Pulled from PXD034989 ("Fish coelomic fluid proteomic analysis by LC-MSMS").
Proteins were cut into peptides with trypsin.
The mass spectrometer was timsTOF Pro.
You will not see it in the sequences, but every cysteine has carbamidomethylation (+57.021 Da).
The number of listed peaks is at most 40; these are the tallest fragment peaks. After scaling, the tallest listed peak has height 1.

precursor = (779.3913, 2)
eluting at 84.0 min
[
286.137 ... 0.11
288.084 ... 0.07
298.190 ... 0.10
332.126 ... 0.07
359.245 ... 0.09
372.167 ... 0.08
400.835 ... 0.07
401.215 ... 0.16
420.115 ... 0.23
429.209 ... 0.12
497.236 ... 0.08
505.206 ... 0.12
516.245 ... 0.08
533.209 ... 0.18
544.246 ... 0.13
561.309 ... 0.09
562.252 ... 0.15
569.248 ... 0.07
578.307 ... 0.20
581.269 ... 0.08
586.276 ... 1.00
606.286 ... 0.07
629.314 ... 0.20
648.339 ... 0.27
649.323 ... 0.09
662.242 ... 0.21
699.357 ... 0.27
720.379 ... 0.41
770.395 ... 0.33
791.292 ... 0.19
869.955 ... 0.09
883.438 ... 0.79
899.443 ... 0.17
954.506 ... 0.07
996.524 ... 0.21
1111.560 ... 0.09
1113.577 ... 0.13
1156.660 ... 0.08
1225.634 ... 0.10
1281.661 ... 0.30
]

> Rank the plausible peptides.
EFGLDIYAAFQQR
Confidence: high
Other contenders: n/a

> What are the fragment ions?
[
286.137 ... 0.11 [unassigned]
288.084 ... 0.07 [unassigned]
298.190 ... 0.10 [unassigned]
332.126 ... 0.07 [unassigned]
359.245 ... 0.09 [unassigned]
372.167 ... 0.08 [unassigned]
400.835 ... 0.07 [unassigned]
401.215 ... 0.16 [unassigned]
420.115 ... 0.23 [unassigned]
429.209 ... 0.12 [b4-H2O]
497.236 ... 0.08 [unassigned]
505.206 ... 0.12 [unassigned]
516.245 ... 0.08 [unassigned]
533.209 ... 0.18 [unassigned]
544.246 ... 0.13 [b5-H2O]
561.309 ... 0.09 [unassigned]
562.252 ... 0.15 [b5]
569.248 ... 0.07 [unassigned]
578.307 ... 0.20 [y4]
581.269 ... 0.08 [unassigned]
586.276 ... 1.00 [unassigned]
606.286 ... 0.07 [unassigned]
629.314 ... 0.20 [unassigned]
648.339 ... 0.27 [unassigned]
649.323 ... 0.09 [unassigned]
662.242 ... 0.21 [unassigned]
699.357 ... 0.27 [unassigned]
720.379 ... 0.41 [y6]
770.395 ... 0.33 [p-H2O²⁺]
791.292 ... 0.19 [unassigned]
869.955 ... 0.09 [unassigned]
883.438 ... 0.79 [y7]
899.443 ... 0.17 [unassigned]
954.506 ... 0.07 [unassigned]
996.524 ... 0.21 [y8]
1111.560 ... 0.09 [y9]
1113.577 ... 0.13 [unassigned]
1156.660 ... 0.08 [unassigned]
1225.634 ... 0.10 [unassigned]
1281.661 ... 0.30 [y11]
]

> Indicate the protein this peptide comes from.
Uncharacterized LOC115179321 (LOC115179321, A0A674BDS6, Salmo trutta), residues 175 to 187.